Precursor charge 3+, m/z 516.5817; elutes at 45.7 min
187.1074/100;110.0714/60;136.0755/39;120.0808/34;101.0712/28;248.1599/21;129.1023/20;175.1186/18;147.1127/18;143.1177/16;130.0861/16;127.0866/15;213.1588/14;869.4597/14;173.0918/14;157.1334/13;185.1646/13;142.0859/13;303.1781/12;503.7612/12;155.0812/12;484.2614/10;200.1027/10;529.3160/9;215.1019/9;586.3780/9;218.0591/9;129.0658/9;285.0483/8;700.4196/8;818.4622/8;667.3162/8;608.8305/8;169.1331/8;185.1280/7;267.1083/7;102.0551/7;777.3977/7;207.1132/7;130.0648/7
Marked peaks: 147.1127: y1 | 248.1599: y2 | 777.3977: y7 | 667.3162: y12++ | 215.1019: b2 | 129.1023: y1-H2O | 130.0861: y1-NH3 | 187.1074: a2 | 155.0812: internal TA-H2O | 173.0918: internal TA | 267.1083: internal HE | 102.0551: immonium E | 110.0714: immonium H | 120.0808: immonium F
Best hit: DVFSNAHEVTAETK (prob. 0.90)
Intensity explained: 51%
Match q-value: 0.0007
Neutral mass: 1546.723 Da
Residues the ladder does not order: D1-V2, F3-H7, E8-E12

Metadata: The protease used was trypsin. The peptide ions were fragmented by HCD; the mass spectrometer was Q Exactive HF.